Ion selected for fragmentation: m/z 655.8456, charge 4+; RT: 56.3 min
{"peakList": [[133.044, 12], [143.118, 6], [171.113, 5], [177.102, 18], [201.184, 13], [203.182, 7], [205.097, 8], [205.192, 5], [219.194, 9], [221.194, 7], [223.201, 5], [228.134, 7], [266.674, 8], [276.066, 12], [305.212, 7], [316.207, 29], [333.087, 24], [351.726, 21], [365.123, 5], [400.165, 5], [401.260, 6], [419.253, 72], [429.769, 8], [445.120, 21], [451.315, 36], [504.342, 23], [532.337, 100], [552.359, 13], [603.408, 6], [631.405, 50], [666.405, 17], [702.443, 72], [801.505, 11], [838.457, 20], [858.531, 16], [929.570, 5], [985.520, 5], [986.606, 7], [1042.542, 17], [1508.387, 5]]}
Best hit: (itraq8)-NIVAVGAGFC(cam)DGLGFGDNTK(itraq8) - high
Chemical formula: C101[13C]14H182N30[15N]2O35S | Calculated monoisotopic mass: 2619.3576 Da | Error: -1.7 ppm | Matched intensity: 78% | Cleavages seen: 13 of 19 | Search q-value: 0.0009 | Protein match: Glycerol-3-phosphate dehydrogenase [NAD(+)], cytoplasmic (Gpd1, O35077) | Position in protein: 205-224 | Observed mass: 2619.353 Da | Order taken from the database: G8-L13, G16-D17
Ion assignments:
ion	m/z
imm C(cam)	133.044
int(VA-28)	143.118
int(VA)	171.113
int(GF-28)	177.102
int(GF)	205.097
int(AVG)	228.134
int(C(cam)D)	276.066
whole tag	305.212
int(C(cam)DG)	333.087
int(GFC(cam))	365.123
b1	419.253
y1	451.315
a2	504.342
b2	532.337
y2	552.359
a3	603.408
b3	631.405
y3	666.405
b4	702.443
b5	801.505
y5	838.457
b6	858.531
b7	929.570
y6	985.520
y7	1042.542

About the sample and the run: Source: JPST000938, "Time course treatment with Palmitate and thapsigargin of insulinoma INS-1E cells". The sample originates from Rattus rattus. Experimental condition: material: INS-1E insulinoma cells; strain: INS-1E. Digestion was done with trypsin. Fragmentation: HCD; instrument: LTQ Orbitrap Velos.